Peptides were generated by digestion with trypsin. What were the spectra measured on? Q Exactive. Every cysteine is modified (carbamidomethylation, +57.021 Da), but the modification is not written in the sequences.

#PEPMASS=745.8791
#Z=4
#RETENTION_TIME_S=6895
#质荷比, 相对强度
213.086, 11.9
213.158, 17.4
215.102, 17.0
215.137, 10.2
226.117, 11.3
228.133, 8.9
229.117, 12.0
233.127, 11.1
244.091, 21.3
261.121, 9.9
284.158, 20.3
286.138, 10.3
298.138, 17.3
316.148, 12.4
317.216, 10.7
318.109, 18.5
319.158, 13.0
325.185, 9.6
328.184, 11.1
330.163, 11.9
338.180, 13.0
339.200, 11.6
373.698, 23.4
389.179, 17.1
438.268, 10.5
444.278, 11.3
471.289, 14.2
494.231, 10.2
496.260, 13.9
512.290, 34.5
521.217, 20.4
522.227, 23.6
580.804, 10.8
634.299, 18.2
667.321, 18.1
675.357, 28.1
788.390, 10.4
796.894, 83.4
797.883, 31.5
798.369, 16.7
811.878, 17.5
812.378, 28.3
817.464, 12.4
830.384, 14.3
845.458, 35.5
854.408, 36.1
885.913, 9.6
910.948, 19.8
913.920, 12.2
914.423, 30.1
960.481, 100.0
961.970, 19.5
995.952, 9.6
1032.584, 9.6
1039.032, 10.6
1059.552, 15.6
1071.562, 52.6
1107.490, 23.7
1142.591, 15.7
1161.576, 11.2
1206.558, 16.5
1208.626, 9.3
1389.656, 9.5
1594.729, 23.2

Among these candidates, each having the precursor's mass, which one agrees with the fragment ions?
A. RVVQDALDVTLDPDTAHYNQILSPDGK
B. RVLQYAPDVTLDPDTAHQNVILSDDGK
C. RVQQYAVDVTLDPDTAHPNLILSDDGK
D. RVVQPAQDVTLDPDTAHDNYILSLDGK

C: RVQQYAVDVTLDPDTAHPNLILSDDGK.

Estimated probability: 99%
Assigned peaks: y3 319.158, y5 521.217, y6 634.299, y10 1071.562, y11 1208.626, y15^2 796.894, y16^2 854.408, y17^2 910.948, b4 512.290, b5 675.357, b5^2 338.180, b6^2 373.698, b7 845.458, b8 960.481, b9 1059.552, b10^2 580.804, b10-H2O 1142.591, a7 817.464, int(DP) 213.086, int(VD) 215.102, int(TL) 215.137, int(VQ) 228.133, int(LD) 229.117, int(AVD) 286.138, int(DVT-H2O) 298.138, int(DVT) 316.148, int(PNL) 325.185, int(TLD) 330.163, int(PNLI) 438.268, int(PDTAH) 522.227